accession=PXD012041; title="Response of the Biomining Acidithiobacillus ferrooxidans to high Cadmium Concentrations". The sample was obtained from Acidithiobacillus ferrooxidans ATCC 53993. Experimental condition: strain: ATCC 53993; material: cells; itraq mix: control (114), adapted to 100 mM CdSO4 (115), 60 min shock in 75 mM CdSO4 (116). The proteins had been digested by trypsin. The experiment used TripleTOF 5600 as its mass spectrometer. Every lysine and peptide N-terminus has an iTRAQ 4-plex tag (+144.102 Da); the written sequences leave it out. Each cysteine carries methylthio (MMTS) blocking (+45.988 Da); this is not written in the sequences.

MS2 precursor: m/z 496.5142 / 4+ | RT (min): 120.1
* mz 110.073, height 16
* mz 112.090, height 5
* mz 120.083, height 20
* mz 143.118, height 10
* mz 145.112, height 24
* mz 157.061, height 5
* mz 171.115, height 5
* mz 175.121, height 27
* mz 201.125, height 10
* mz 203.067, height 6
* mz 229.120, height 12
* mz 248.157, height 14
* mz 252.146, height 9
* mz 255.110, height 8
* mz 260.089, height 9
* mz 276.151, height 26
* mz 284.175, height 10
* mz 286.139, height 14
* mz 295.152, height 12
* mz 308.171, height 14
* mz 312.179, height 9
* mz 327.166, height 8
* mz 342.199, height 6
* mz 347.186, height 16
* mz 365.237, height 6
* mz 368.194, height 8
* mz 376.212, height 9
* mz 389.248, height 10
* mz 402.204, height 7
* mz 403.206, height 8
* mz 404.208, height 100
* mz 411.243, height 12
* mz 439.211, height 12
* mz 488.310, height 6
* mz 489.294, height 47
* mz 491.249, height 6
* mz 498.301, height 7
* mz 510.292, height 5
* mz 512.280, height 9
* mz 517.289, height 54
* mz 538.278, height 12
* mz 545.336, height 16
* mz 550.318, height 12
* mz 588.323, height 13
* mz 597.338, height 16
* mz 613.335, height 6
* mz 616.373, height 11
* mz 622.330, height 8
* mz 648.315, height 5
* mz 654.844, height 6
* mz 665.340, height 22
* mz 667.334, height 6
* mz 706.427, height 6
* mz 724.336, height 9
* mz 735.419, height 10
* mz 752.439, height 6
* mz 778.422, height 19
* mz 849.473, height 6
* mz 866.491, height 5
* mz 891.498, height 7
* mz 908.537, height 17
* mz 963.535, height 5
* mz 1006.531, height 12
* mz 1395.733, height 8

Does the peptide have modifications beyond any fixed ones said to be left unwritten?
No reportable modification.

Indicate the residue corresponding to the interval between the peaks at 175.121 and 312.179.
The step is 137.058; histidine (H) has residue mass 137.059 and matches it.

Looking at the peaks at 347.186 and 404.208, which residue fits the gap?
The gap equals 57.022 and corresponds to glycine (G), which has a residue mass of 57.021.

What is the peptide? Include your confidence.
MAGLASDGLDLLDRVHR - 0.99

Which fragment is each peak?
imm H 110.07, y1 175.12, a1 248.16, b1 276.15, y4^2 284.18, int(DGL) 286.14, y2-NH3 295.15, y2 312.18, int(LDL) 342.20, b2 347.19, a3 376.21, b3 404.21, y3 411.24, a4 489.29, int(LLDR) 498.30, y8^2 512.28, b4 517.29, y4-NH3 550.32, b5 588.32, y10^2 597.34, y11^2 654.84, y5-NH3 665.34, y6-NH3 778.42, y7-NH3 891.50, y7 908.54, y8-NH3 1006.53, y12 1395.73
Likely also present: YMVEGFAGVLTR (3+), giving y3 389.25, b2 439.21, b3 538.28, y5 545.34, y6 616.37